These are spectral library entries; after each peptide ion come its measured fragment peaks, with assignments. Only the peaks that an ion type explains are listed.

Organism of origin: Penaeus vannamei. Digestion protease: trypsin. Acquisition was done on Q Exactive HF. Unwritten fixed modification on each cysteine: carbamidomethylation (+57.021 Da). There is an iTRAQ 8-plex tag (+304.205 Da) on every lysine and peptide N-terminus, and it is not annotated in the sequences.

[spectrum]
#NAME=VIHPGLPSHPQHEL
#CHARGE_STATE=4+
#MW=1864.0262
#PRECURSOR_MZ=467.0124
102.055: 5 Imm-E;
110.071: 100 Imm-H;
243.133: 4 y2-H2O;
268.164: 4 int PGL;
327.712: 6 b3++;
376.247: 3 b4++;
398.203: 3 y3;
404.275: 24 b1;
404.749: 6 b5++;
461.292: 7 b6++;
517.359: 25 b2;
623.314: 6 y5;
654.419: 5 b3
Match probability: 99%

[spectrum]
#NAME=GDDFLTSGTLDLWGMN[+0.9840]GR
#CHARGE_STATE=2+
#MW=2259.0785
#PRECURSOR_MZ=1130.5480
112.087: 4 Imm-R-NH3;
158.092: 4 y1-NH3;
159.076: 5 int GT;
159.091: 6 Imm-W;
175.119: 9 y1;
215.113: 5 y2-NH3;
232.140: 100 y2;
329.155: 5 y3-H2O;
330.140: 5 y3-NH3;
347.166: 16 y3;
362.228: 13 b1;
477.254: 28 b2;
535.227: 9 y5;
592.282: 41 b3;
721.310: 5 y6;
739.350: 19 b4;
834.391: 29 y7;
852.434: 11 b5;
935.465: 4 b6-H2O;
949.420: 4 y8;
953.480: 4 b6;
1121.547: 4 p-H2O++;
1122.033: 4 p-NH3++;
1220.574: 5 y11;
1307.599: 5 y12;
1408.657: 8 y13;
1426.703: 7 b11;
1521.734: 4 y14;
1668.812: 8 y15;
1783.837: 4 y16
Match probability: 99%

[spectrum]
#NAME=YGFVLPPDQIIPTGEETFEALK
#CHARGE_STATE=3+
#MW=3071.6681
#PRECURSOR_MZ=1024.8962
101.071: 7 Imm-Q;
136.075: 7 Imm-Y;
305.208: 17 whole tag;
310.139: 9 int PPD;
341.146: 7 int PDQ;
385.169: 9 int PTGE;
438.197: 56 int PPDQ;
451.313: 41 y1;
468.271: 11 b1;
514.214: 7 int PTGEE;
551.282: 21 int PPDQI;
564.395: 11 y2;
635.432: 13 y3;
664.366: 11 y9++;
672.361: 15 b3;
763.404: 6 y11++;
764.494: 7 y4;
771.428: 41 b4;
884.512: 100 b5;
911.545: 6 y5;
1012.596: 7 y6;
1321.698: 10 b9;
1525.800: 20 y11
Match probability: 99%

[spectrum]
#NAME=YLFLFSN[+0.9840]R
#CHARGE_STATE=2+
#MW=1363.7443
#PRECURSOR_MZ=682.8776
136.076: 43 Imm-Y;
158.093: 13 y1-NH3;
175.119: 100 y1;
272.135: 15 y2-H2O;
290.145: 23 y2;
377.177: 13 y3;
440.279: 18 a1;
468.273: 49 b1;
524.243: 14 y4;
581.360: 27 b2;
637.327: 13 y5;
728.428: 23 b3;
784.397: 23 y6;
841.510: 19 b4;
897.485: 41 y7
Match probability: 98%

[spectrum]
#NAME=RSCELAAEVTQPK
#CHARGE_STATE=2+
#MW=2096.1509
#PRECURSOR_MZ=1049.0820
451.314: 19 y1;
461.310: 8 b1;
511.269: 6 b6++;
546.790: 7 b7++;
548.368: 100 y2;
611.312: 27 b8++;
659.400: 7 y3-NH3;
660.849: 9 b9++;
702.361: 14 b10-H2O++;
766.387: 7 b11-H2O++;
775.399: 6 b11++;
777.474: 9 y4;
837.419: 11 b4;
1021.536: 9 b6;
1040.084: 7 p-H2O++;
1040.573: 19 p-NH3++;
1092.581: 8 b7;
1221.614: 19 b8;
1320.696: 9 b9;
1403.729: 8 b10-H2O;
1421.733: 9 b10;
1521.796: 17 a11;
1549.790: 29 b11
Match probability: 95%
Next best: RCSELAAEVTQPK, 5%